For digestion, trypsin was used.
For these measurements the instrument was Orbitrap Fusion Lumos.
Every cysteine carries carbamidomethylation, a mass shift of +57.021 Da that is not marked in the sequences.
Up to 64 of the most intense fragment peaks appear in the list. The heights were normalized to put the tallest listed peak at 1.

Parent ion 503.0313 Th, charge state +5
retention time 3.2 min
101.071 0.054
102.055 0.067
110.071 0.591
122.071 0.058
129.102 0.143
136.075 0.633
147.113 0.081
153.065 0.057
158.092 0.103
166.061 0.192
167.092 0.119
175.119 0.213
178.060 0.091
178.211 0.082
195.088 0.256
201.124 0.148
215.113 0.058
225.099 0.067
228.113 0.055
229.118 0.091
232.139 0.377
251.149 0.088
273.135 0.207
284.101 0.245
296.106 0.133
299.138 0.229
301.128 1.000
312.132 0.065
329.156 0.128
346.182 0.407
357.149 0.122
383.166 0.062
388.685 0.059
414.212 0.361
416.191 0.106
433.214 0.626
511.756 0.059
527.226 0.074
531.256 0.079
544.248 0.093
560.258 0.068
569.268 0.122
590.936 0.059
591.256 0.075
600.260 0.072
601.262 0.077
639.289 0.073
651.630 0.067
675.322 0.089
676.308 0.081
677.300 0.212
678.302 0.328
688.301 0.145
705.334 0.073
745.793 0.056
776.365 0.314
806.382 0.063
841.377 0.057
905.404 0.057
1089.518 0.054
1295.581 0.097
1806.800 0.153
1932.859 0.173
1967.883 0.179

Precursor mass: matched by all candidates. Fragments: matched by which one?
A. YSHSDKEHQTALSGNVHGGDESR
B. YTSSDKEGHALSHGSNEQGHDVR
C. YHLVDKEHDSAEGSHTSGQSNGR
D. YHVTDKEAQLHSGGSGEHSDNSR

It is C, YHLVDKEHDSAEGSHTSGQSNGR.

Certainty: confident
Peak identities: [(101.07, "Q immonium"), (102.06, "E immonium"), (110.07, "H immonium"), (136.08, "Y immonium"), (158.09, "y1-17"), (175.12, "y1"), (215.11, "y2-17"), (225.10, "internal SH"), (232.14, "y2"), (251.15, "internal HL"), (273.14, "a2"), (301.13, "b2"), (329.16, "y3-17"), (346.18, "y3"), (383.17, "internal GSHT"), (414.21, "b3"), (416.19, "y4-17"), (433.21, "y4"), (511.76, "b8^2"), (544.25, "y11^2"), (560.26, "b9-18^2"), (569.27, "b9^2"), (600.26, "y12-17^2"), (601.26, "y6-17"), (639.29, "b11-18^2"), (688.30, "y7-17"), (705.33, "y7"), (806.38, "y8"), (1295.58, "b11"), (1806.80, "b16"), (1932.86, "b18-18")]